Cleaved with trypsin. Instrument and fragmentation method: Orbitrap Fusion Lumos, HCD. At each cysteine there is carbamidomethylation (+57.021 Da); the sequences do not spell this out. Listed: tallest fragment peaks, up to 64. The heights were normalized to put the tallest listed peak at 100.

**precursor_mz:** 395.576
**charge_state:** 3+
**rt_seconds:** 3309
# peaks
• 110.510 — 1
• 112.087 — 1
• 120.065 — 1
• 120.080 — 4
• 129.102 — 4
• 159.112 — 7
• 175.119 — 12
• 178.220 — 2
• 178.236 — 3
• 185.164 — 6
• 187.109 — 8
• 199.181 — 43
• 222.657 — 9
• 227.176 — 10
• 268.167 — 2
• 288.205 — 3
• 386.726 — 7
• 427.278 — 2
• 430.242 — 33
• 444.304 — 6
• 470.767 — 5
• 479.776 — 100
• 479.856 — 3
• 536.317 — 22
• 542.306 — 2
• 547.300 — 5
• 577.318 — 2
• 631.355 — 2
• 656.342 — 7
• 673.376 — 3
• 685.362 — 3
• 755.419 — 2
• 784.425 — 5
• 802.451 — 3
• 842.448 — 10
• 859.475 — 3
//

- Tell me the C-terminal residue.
  Arginine, written R.

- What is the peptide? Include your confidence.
  LIVSVNDLRR
Probability correct: 99%

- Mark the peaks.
  175.119 y1
444.304 y3
222.657 y3 2+
673.376 y5
386.726 y6 2+
859.475 y7
430.242 y7 2+
479.776 y8 2+
536.317 y9 2+
227.176 b2
427.278 y3-NH3
542.306 y4-NH3
656.342 y5-NH3
755.419 y6-NH3
842.448 y7-NH3
470.767 y8-H2O 2+
199.181 a2
159.112 int VS-CO
187.109 int VS
112.087 immonium R-NH3

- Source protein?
  DNA replication licensing factor MCM3 (Mcm3, P25206), residues 47 to 56.

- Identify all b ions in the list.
  b2.

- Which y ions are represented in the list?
  y1, y3, y5, y6, y7, y8 and y9.